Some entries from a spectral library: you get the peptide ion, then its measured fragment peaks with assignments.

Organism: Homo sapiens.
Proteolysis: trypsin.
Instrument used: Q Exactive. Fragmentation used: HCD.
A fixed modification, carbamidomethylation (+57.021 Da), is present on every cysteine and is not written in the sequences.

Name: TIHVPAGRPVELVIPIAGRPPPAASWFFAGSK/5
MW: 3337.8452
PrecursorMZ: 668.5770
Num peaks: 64
110.071 15 imm H
120.081 22 imm F
129.102 10 y(1)-18
130.065 8
147.113 7 y(1)
159.092 45 imm W
183.149 30 int(IP-28)
185.165 8 int(LV-28)
187.144 8 a(2)
209.140 17 int(HV-28)
211.144 15 int(IP)
213.160 7 int(LV)
234.145 8 y(2)
237.134 30 int(HV)
246.124 6 int(SW-28)
274.118 6 int(SW)
291.166 21 y(3)
334.187 7 b(3)-18
352.198 85 b(3)
362.203 22 y(4)
378.213 8
413.200 7 y(7)-17(2+)
423.271 9 a(4)
429.253 6
451.266 65 b(4)
464.772 6
495.303 16 int(PIAGR)
509.271 31 y(5)
528.800 9
578.334 13
579.324 26 b(11)(2+)
619.664 18 y(18)(3+)
619.999 23 y(18)(3+) isotope
635.866 75 b(12)(2+)
647.361 6
656.339 50 y(6)
685.400 71 b(13)(2+)
707.382 9
718.399 6
741.941 15 b(14)(2+)
742.443 17 b(14)(2+) isotope
788.406 9 y(15)(2+)
820.466 27
823.924 59 y(16)(2+)
831.443 14
842.417 13 y(7)
857.500 8
880.466 26 y(17)(2+)
891.540 15
919.534 68
919.985 8 y(18)-18(2+)
928.535 11
928.992 100 y(18)(2+)
945.058 9
980.575 11 b(19)-17(2+)
997.559 7
1004.626 9
1015.574 18
1018.602 9
1024.094 10
1032.618 30
1270.725 7 b(12)
1362.684 12 y(13)
1369.793 8 b(13)
Estimated confidence: 99%

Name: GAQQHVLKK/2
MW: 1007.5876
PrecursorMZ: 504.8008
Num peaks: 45
101.071 51 a(2)
101.305 4
129.066 19 b(2)
129.102 100 y(1)-18
130.086 39 y(1)-17
143.613 4
146.092 7
147.113 52 y(1)
172.572 4
209.562 19
229.843 3
237.134 8 int(HV)
242.186 5 int(LK)
257.124 10 b(3)
257.197 5 y(2)-18
274.151 6
275.207 24 y(2)
292.012 4
303.876 7
333.192 7
342.906 4
359.028 21
388.291 20 y(3)
415.658 4
418.994 10
423.254 6
431.764 8
432.260 23 y(7)-17(2+)
476.287 8 y(8)(2+)
478.314 6 int(HVLK)
487.360 8 y(4)
494.247 9 a(5)
495.795 7 precursor-18(2+)
496.288 15 precursor-17(2+)
507.080 4
522.242 22 b(5)
593.315 9 a(6)
614.334 5
621.311 44 b(6)
624.418 27 y(5)
679.560 4
734.394 36 b(7)
735.455 9 y(6)-17
752.475 18 y(6)
880.534 4 y(7)
Estimated confidence: 99%

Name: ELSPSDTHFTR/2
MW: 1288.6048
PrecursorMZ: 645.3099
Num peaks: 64
102.055 6 a(1)
110.071 10 imm H
129.102 37
130.086 12
136.075 7
147.112 23
157.097 14 int(SP-28)
175.119 15 y(1)
185.092 11 int(SP)
197.128 13
199.180 28
201.123 6 int(LS)
208.508 4
214.118 3
215.139 60 a(2)
225.123 10 b(2)-18
226.118 6
227.175 27
235.118 7
243.134 24 b(2)
248.160 11
276.166 10 y(2)
300.118 9 int(PSD)
303.879 4
312.155 14 b(3)-18
330.165 4 b(3)
341.090 4
404.668 3
423.198 7 y(7)-18(2+)
423.234 17 y(3)
432.204 12 y(7)(2+)
453.195 11
462.290 4
471.724 11 y(8)-18(2+)
480.729 88 y(8)(2+)
482.257 7
515.240 17 y(9)-18(2+)
524.245 47 y(9)(2+)
531.792 16
538.814 3
560.291 16 y(4)
588.341 18
588.835 3
627.296 8
636.303 14 precursor-18(2+)
661.341 30 y(5)
664.349 9
671.268 5
672.270 5
717.390 6
776.366 21 y(6)
792.446 3
808.325 6
818.431 6
819.437 6
845.402 3
863.398 39 y(7)
873.380 4
905.378 7
942.441 4 y(8)-18
960.451 100 y(8)
963.507 24
1047.482 60 y(9)
1062.575 19
Estimated confidence: 99%

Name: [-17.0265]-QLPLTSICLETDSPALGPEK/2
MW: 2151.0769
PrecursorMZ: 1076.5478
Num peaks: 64
129.102 5 y(1)-18
133.043 5 imm C(cam)
147.112 7 y(1)
155.081 4 int(GP)
171.076 7
183.149 22 int(LP-28)
211.144 16 int(LP)
227.102 6 int(PE)
246.127 5 int(IC-28)
274.121 12 int(IC)
284.123 5 int(GPE)
284.160 5
284.196 12
294.181 29 a(3)
303.883 6
312.191 50 int(PLT)
322.175 45 b(3)
337.186 5
355.196 4 y(3)-18
361.153 5 int(SIC)
363.202 21
373.207 26 y(3)
381.212 15
399.222 7 int(PLTS)
403.164 7 int(CLE)
407.264 22 a(4)
412.219 5 y(4)-18
430.229 100 y(4)
435.259 36 b(4)
462.201 6 int(TSIC)
494.296 13
508.312 6 a(5)
518.296 15 b(5)-18
536.306 62 b(5)
543.312 33 y(5)
587.317 71
605.328 39 b(6)-18
614.351 4 y(6)
619.237 4
623.337 4 b(6)
654.327 5
672.341 7 int(PLTSIC)
711.401 57 y(7)
718.411 26 b(7)-18
785.417 7
798.433 57 y(8)
805.441 5
896.453 8 b(8)
913.458 27 y(9)
955.480 9 y(18)-18(2+)
964.483 6 y(18)(2+)
987.444 5
996.495 4 y(10)-18
1014.507 66 y(10)
1125.537 13 y(11)-18
1143.549 62 y(11)
1238.613 4 y(12)-18
1256.633 42 y(12)
1398.654 9 y(13)-18
1399.650 12 y(13)-18 isotope
1416.663 90 y(13)
1529.746 22 y(14)
1616.780 24 y(15)
1717.822 10 y(16)
Estimated confidence: 99%

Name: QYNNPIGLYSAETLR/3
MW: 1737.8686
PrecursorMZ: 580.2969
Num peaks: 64
102.055 7 imm E
110.071 9
112.167 4
120.081 15
129.102 32
130.086 5
133.043 10
136.075 74 imm Y
143.118 10
147.112 7
171.076 5
175.119 14 y(1)
183.149 11
189.069 5
207.710 4
223.107 5 int(YS-28)
229.093 4 int(NN)
234.090 7
242.186 4
247.107 6
251.103 5 int(YS)
262.085 4
268.165 4 int(PIG)
275.207 7
292.129 5 b(2)
309.137 5
342.676 4
343.169 4
351.681 8
389.249 13 y(3)
394.189 4
406.172 4 b(3)
458.164 6
475.193 5
486.160 4
492.218 4 a(4)
502.203 17 b(4)-18
503.185 10 b(4)-17
518.292 20 y(4)
520.214 44 b(4)
589.329 34 y(5)
600.239 14 b(5)-17
617.266 17 b(5)
630.812 8
636.406 7
658.350 4 y(6)-18
676.360 87 y(6)
704.349 6
733.058 4
739.866 10
753.321 6
765.445 4
769.357 6 b(7)-18
770.343 13 b(7)-17
787.370 16 b(7)
790.392 7
821.409 5 y(7)-18
839.423 60 y(7)
883.427 8 b(8)-17
900.450 10 b(8)
952.510 6 y(8)
991.518 10 y(9)-18
1009.528 100 y(9)
1123.551 6
Estimated confidence: 99%

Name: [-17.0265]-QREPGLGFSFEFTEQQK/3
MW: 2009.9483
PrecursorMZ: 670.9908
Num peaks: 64
101.071 2 imm Q
102.055 8 imm E
103.054 3
110.071 3
120.081 100 imm F
129.102 8 y(1)-18
130.086 5 y(1)-17
147.112 7 y(1)
173.128 3
177.102 6
201.123 3
207.113 16 int(FS-28)
217.097 4 int(FS-18)
231.113 3 int(FT-18)
235.108 9 int(FS)
240.098 3
249.123 9 int(FT)
257.161 4 y(2)-18
258.144 7 y(2)-17
268.140 3 b(2)
274.118 7
275.171 7 y(2)
277.118 9 int(FE)
332.674 3 b(6)(2+)
359.156 3 int(TEQ)
360.156 3
361.185 3 b(7)(2+)
364.149 3 int(SFE)
385.219 7 y(3)-18
386.201 8 y(3)-17
397.183 8 b(3)
403.229 6 y(3)
469.230 5 b(9)-18(2+)
478.234 4 b(9)(2+)
514.262 5 y(4)-18
528.766 5
532.272 12 y(4)
551.256 21 b(5)
633.319 24 y(5)
636.345 9 a(6)
664.340 30 b(6)
693.368 3 a(7)
721.361 57 b(7)
762.376 4 y(6)-18
763.369 4
779.368 3
780.386 43 y(6)
840.434 17 a(8)
868.429 28 b(8)
880.413 3
891.418 9 y(7)-18
909.429 28 y(7)
917.484 3
927.466 10 a(9)
937.449 22 b(9)-18
955.461 21 b(9)
1016.535 7
1056.497 14 y(8)
1074.536 9 a(10)
1102.528 11 b(10)
1126.517 2
1143.529 10 y(9)
1203.573 4 a(11)
1231.570 16 b(11)
Estimated confidence: 99%